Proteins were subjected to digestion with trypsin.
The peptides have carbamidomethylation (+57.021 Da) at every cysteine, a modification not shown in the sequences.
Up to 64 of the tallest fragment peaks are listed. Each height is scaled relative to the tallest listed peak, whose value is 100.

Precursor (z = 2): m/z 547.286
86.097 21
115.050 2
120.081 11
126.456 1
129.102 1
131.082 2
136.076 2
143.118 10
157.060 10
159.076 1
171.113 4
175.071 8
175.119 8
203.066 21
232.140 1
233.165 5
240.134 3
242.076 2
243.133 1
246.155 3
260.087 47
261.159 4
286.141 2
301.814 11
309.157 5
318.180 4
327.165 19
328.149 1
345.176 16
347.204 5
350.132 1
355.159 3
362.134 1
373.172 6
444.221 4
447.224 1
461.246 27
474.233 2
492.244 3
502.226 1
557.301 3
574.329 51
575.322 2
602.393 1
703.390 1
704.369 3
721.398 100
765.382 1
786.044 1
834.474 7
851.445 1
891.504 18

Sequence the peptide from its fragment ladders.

Converting the precursor at m/z 547.286 (2+) to neutral mass gives 1092.557 Da.

Series: y; read from: C-terminus; start: water plus a proton (19.018):
y1 175.119: +156.101 = R
y2 246.155: +71.036 = A
y3 347.204: +101.049 = T
y4 461.246: +114.042 = N
y5 574.329: +113.083 = L/I
y6 721.398: +147.069 = F
y7 834.474: +113.076 = L/I
y8 891.504: +57.030 = G
MH+ minus the last y ion: 202.06 = a gap, perhaps A + M, or D + S

Starting from a proton (1.007), the b series reads from the N-terminus:
b2 203.066: +202.059 = a gap, perhaps A + M, or D + S
b3 260.087: +57.021 = G
b4 373.172: +113.085 = L/I

The steps fix (202.059 Da)GLFLNTAR, where a mass stands for residues that they leave open. L is written for L/I.

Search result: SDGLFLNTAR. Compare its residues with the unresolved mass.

202.059: SD, 202.059 by calculation
Calculated mass 1092.556 Da; observed 1092.557 Da.

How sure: 99%
Peak annotations:
| m/z | ion |
|---|---|
| 175.119 | y1 |
| 246.155 | y2 |
| 347.204 | y3 |
| 461.246 | y4 |
| 574.329 | y5 |
| 721.398 | y6 |
| 834.474 | y7 |
| 891.504 | y8 |
| 203.066 | b2 |
| 260.087 | b3 |
| 373.172 | b4 |
| 444.221 | y4-NH3 |
| 557.301 | y5-NH3 |
| 703.390 | y6-H2O |
| 704.369 | y6-NH3 |
| 242.076 | b3-H2O |
| 355.159 | b4-H2O |
| 502.226 | b5-H2O |
| 175.071 | a2 |
| 345.176 | a4 |
| 143.118 | GL-CO internal |
| 171.113 | GL internal |
| 233.165 | LF-CO internal |
| 261.159 | LF internal |
| 286.141 | DGL internal |
| 318.180 | GLF internal |
| 86.097 | L/I immonium |
| 120.081 | F immonium |